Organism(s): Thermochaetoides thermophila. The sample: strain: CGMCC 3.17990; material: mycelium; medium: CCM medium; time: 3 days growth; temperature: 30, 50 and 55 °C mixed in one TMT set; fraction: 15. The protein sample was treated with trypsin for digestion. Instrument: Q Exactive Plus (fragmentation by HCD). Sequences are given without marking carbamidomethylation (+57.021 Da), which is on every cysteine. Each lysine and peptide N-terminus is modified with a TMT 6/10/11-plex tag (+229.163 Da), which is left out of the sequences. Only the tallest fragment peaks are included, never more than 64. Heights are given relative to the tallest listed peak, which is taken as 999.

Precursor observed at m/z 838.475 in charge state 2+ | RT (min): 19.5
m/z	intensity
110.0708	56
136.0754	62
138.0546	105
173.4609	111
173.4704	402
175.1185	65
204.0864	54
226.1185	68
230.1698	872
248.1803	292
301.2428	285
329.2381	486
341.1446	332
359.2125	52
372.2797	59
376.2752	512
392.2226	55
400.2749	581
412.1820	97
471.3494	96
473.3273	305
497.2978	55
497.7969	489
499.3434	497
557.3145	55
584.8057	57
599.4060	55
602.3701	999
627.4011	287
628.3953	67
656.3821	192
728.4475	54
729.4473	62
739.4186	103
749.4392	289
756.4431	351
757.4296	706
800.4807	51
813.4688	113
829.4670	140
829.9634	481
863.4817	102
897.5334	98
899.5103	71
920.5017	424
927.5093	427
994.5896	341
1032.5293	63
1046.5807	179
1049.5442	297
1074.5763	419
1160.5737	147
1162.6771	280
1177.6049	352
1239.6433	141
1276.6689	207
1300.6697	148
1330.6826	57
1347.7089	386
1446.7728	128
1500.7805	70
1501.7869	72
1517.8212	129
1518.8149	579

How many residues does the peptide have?
Peptide length = 11 residues.

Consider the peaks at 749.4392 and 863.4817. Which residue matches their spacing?
With a residue mass of 114.0429, asparagine (N) matches the gap of 114.0425.

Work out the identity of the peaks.
376.28 [y1] | 602.37 [y3] | 749.44 [y4] | 863.48 [y5] | 920.50 [y6] | 1049.54 [y7] | 1177.60 [y8] | 1276.67 [y9] | 1347.71 [y10] | 329.24 [b1] | 400.27 [b2] | 499.34 [b3] | 627.40 [b4] | 756.44 [b5] | 813.47 [b6] | 927.51 [b7] | 1074.58 [b8] | 1300.67 [b10] | 1160.57 [y8-17] | 1330.68 [y10-17] | 739.42 [b5-17] | 301.24 [a1] | 372.28 [a2] | 471.35 [a3] | 599.41 [a4] | 728.45 [a5] | 899.51 [a7] | 1046.58 [a8] | 829.47 [prec-18(2+)] | 829.96 [prec-17(2+)] | 230.17 [tag ion]

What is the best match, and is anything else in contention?
1. VAVQEGNFPEK	high, 99%

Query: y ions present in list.
y1, y3, y4, y5, y6, y7, y8, y9 and y10.

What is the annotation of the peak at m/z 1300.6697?
The identity of the m/z 1300.6697 peak is b10: the first 10 residues (VAVQEGNFPE), charge 1+.